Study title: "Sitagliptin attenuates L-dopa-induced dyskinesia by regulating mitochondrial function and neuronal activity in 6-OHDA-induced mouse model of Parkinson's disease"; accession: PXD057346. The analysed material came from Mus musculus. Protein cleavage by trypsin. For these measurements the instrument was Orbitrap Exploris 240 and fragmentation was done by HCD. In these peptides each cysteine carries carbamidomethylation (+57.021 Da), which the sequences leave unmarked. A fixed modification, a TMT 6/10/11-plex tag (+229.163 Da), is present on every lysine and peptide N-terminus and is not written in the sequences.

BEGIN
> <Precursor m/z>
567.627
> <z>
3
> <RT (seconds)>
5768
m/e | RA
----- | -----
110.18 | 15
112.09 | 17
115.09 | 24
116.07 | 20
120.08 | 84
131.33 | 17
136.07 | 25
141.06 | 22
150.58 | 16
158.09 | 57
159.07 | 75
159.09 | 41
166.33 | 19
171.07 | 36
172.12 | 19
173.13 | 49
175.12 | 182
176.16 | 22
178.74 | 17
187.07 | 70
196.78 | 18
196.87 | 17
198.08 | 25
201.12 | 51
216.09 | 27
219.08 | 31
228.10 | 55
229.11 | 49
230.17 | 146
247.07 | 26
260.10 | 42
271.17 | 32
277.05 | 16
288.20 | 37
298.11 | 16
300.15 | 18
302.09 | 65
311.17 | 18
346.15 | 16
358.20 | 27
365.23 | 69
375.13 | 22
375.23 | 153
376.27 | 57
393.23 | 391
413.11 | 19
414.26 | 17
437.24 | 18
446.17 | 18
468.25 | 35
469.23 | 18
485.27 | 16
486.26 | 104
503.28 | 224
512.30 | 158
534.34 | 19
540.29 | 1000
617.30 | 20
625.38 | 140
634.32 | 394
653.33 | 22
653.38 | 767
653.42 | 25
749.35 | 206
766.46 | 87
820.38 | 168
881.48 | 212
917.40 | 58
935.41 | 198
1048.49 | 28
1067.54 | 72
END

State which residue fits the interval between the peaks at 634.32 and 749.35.
Gap 115.03: aspartate (D), residue mass 115.03.

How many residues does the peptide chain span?
It contains 12 residues.

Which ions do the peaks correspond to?
175.12	y1 +R
288.20	y2 +L
375.23	y3 +S
503.28	y4 +Q
634.32	y5 +M
749.35	y6 +D
820.38	y7 +A
935.41	y8 +D
1048.49	y9 +L
393.23	b1 +Y
540.29	b2 +F
653.38	b3 +L
766.46	b4 +L
881.48	b5 +D
1067.54	b7 +AD
158.09	y1-NH3
271.17	y2-NH3
358.20	y3-NH3
485.27	y4-H2O
486.26	y4-NH3
617.30	y5-NH3
917.40	y8-H2O
365.23	a1
512.30	a2
625.38	a3
159.07	internal DA-CO
173.13	internal SL-CO
187.07	internal DA
198.08	internal QS-H2O
201.12	internal SL
216.09	internal QS
219.08	internal DM-CO
229.11	internal LD
247.07	internal DM
260.10	internal MQ
300.15	internal LDA
302.09	internal DAD
375.13	internal DMQ
112.09	immonium R-NH3
120.08	immonium F
136.07	immonium Y
230.17	whole tag

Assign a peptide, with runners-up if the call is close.
YFLLDADMQSLR
Conf.: near certain

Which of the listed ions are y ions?
y1, y2, y3, y4, y5, y6, y7, y8 and y9.